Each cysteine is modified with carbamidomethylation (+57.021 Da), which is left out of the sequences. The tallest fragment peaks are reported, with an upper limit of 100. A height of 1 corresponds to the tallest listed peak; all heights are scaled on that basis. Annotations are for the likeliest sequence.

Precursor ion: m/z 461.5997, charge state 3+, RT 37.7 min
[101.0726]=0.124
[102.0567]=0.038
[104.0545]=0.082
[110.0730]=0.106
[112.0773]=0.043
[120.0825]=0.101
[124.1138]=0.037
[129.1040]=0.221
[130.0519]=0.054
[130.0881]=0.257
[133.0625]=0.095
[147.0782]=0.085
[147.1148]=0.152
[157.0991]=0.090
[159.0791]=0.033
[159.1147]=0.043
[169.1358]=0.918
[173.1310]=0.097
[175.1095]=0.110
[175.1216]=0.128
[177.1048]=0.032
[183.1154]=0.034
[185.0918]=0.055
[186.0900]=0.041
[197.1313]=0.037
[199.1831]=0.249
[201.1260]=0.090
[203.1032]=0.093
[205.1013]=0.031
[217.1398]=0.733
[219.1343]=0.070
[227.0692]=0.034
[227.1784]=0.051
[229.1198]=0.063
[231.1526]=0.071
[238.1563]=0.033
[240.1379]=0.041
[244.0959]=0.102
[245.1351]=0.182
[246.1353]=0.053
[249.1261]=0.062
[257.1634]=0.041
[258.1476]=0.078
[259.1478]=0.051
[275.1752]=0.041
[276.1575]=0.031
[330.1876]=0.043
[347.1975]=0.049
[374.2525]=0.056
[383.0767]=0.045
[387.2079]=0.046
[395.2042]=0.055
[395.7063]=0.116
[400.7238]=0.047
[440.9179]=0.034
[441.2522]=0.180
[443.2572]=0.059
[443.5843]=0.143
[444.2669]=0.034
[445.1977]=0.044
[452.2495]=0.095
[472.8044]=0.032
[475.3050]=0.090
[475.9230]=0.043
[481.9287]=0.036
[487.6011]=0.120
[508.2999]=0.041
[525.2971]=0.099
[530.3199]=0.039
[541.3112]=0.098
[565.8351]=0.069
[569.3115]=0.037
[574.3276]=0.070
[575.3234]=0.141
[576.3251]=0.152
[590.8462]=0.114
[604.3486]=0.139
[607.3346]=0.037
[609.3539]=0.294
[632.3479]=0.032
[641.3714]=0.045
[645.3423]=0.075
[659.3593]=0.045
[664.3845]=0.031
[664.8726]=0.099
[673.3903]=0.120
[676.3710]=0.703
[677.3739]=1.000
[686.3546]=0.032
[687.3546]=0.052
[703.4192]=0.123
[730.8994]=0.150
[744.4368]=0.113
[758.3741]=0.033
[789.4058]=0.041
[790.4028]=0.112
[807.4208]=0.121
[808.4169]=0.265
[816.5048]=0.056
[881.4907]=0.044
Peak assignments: imm(Q) (101.0726) | imm(E) (102.0567) | imm(H) (110.0730) | y1-H2O+ (129.1040) | y1-NH3+ (130.0881) | y1+ (147.1148) | a2+ (175.1095) | b2-H2O+ (185.0918) | b2+ (203.1032) | y2-H2O+ (257.1634) | y2-NH3+ (258.1476) | y2+ (275.1752) | y8++ (441.2522) | y10++ (541.3112) | y5+ (574.3276) | y11++ (590.8462) | y12++ (641.3714) | y7+ (744.4368) | y8+ (881.4907)
Candidates:
  TTVSLHAVAEVQK (99%)
PTMs: none | Elemental formula: C60H103N17O20 | Monoisotopic mass: 1381.7565 Da | Bond coverage: 8 of 12 | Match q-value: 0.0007 | Source protein: Protein RecA (recA, A0AAW9K4X1) | Protein positions: 72-84 | Stretches of unproven order: S4-L5, A7-V8, A9-V11

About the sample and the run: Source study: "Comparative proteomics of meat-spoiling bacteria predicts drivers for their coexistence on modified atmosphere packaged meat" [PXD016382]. Experimental condition: material: bacterial cells; medium: meat simulation medium; time: exponential growth phase. Cleavage enzyme: trypsin. Setup: Q Exactive HF-X, HCD.